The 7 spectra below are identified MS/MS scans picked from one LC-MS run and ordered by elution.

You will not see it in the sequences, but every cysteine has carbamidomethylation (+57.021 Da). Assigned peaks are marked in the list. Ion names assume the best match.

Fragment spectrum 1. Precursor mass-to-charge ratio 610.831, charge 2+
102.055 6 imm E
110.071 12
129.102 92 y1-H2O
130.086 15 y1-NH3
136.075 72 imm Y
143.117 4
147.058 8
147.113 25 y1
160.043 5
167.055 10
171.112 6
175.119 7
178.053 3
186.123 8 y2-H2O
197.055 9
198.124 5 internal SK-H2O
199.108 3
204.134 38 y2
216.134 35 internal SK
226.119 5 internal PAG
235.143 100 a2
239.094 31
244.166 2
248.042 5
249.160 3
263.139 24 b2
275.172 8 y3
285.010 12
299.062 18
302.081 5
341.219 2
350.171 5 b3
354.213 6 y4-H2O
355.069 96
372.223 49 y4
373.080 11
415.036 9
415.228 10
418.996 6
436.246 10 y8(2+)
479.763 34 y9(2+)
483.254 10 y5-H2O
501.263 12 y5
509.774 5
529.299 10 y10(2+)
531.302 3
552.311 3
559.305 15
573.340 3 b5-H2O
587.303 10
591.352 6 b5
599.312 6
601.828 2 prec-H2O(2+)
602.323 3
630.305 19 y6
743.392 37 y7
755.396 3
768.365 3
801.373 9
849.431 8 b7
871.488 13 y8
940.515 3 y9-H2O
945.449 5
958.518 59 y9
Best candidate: YVSKLEEPAGK
P(correct): 99%
Modified residues: none; Bond coverage: 10 of 10; Protein's organism: Homo sapiens

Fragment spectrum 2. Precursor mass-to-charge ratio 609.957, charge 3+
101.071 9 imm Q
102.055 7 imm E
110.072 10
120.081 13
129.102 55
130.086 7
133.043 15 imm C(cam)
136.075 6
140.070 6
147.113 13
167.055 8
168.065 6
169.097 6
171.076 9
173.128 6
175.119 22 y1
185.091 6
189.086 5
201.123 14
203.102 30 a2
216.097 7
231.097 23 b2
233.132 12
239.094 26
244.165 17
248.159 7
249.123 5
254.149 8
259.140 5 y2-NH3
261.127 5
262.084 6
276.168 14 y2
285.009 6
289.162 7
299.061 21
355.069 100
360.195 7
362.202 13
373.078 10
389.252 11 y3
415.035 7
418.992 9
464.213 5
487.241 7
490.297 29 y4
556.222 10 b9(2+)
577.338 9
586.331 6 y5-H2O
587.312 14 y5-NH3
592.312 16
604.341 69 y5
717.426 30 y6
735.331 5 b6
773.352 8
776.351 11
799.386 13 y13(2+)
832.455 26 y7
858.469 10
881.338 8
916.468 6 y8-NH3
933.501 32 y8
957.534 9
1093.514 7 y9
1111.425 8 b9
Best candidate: TEKQM(ox)TCTDINTLTR
P(correct): 99%
Modified residues: oxidation on M5; Bond coverage: 10 of 14; Protein's organism: Homo sapiens

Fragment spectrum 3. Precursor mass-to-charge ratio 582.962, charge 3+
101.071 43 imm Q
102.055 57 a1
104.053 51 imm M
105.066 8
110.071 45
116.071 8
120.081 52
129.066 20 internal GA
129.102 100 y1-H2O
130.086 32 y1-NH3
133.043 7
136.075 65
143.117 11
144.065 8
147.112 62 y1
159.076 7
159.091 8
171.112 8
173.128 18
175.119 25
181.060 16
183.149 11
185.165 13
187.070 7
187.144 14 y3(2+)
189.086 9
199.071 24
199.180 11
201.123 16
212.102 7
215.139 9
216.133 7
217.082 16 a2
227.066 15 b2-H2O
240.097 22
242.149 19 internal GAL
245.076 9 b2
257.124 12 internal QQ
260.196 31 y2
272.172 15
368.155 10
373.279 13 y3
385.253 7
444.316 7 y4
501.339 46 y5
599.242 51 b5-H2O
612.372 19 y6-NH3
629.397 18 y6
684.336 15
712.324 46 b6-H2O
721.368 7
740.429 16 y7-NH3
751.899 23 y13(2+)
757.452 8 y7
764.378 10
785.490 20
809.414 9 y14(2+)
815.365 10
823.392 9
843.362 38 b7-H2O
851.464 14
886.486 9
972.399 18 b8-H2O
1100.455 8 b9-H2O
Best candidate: EDSERLMEQQGALLK
P(correct): 99%
Modified residues: none; Bond coverage: 9 of 14; Protein's organism: Homo sapiens

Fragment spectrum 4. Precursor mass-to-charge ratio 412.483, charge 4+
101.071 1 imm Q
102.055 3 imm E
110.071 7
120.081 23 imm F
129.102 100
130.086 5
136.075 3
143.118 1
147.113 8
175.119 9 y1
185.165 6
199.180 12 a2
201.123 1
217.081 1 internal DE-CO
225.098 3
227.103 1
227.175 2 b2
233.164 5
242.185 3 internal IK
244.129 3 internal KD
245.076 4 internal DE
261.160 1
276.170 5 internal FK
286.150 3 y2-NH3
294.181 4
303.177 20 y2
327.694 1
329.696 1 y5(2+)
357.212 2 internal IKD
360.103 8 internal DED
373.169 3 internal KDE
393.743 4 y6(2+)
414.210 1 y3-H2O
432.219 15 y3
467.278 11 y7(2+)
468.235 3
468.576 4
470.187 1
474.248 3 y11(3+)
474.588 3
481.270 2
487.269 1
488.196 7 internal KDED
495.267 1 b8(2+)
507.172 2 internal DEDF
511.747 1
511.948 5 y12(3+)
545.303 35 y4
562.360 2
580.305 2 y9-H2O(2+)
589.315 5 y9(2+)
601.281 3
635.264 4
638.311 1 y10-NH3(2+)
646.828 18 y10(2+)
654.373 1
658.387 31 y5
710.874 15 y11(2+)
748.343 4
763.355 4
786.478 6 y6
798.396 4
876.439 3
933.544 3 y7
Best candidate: IIKDEDFKILEQR
P(correct): 99%
Modified residues: none; Bond coverage: 11 of 12; Protein's organism: Homo sapiens

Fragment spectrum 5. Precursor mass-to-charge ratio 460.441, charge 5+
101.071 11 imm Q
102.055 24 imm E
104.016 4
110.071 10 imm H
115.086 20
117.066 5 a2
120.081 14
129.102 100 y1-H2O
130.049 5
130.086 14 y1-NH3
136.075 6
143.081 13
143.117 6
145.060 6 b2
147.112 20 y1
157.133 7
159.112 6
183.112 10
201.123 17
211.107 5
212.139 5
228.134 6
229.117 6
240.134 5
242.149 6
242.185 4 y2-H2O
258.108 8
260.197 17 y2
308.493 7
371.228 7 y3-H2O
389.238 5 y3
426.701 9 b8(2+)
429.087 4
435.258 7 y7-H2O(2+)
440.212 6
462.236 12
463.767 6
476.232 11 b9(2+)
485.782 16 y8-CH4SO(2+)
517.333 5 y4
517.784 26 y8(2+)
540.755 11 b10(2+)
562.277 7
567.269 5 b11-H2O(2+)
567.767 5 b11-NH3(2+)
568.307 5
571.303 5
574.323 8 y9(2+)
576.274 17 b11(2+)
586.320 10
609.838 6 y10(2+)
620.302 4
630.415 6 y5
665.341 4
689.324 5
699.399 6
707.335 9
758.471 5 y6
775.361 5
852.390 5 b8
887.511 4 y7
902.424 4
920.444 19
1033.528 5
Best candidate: SGNQHKAEVEAIM(ox)EQLKELK
P(correct): 99%
Modified residues: oxidation on M13; Bond coverage: 13 of 19; Protein's organism: Homo sapiens

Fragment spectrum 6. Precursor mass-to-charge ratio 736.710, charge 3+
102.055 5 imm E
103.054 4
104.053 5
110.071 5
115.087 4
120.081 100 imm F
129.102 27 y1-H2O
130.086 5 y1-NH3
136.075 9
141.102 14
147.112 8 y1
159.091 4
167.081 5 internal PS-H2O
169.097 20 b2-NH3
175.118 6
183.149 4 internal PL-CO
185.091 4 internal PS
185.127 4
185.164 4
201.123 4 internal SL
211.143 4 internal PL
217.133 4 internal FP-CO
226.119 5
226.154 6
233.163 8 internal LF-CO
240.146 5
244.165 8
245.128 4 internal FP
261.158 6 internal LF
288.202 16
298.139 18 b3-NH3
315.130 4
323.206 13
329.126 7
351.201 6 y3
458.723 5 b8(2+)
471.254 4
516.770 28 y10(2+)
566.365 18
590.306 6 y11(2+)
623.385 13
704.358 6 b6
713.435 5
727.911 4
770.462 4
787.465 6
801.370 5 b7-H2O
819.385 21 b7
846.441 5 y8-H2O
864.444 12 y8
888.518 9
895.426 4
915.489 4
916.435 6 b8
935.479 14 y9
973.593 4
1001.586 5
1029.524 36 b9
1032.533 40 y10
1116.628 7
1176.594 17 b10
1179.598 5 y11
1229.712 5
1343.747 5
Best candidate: KGELFEDPLFPAEPSSLGFK
P(correct): 90%
Modified residues: none; Bond coverage: 9 of 19; Protein's organism: Homo sapiens

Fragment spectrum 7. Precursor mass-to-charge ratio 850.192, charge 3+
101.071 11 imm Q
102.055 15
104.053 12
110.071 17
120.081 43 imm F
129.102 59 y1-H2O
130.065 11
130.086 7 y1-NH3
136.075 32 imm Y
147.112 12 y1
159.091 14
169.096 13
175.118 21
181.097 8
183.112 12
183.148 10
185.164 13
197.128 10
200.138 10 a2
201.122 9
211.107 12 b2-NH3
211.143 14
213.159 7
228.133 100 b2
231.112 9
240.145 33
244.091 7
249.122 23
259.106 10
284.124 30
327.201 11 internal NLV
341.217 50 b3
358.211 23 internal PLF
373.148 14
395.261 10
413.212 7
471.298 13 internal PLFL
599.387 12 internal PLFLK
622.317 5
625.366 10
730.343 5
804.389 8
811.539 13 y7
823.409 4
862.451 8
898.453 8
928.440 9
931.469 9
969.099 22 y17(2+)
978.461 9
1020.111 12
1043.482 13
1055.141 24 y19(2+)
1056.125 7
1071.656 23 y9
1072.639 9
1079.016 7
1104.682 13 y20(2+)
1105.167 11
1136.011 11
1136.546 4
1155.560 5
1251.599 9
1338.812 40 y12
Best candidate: LNLVATPLFLKPGIPYPIKVQVK
P(correct): 90%
Modified residues: none; Bond coverage: 8 of 22; Protein's organism: Homo sapiens

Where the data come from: Derived from Homo sapiens. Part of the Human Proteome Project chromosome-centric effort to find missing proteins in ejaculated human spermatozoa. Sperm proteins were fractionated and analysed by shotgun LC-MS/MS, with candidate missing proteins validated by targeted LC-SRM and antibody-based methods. Sample conditions: material: ejaculated spermatozoa. Proteins were subjected to digestion with trypsin. Dissociation method: HCD.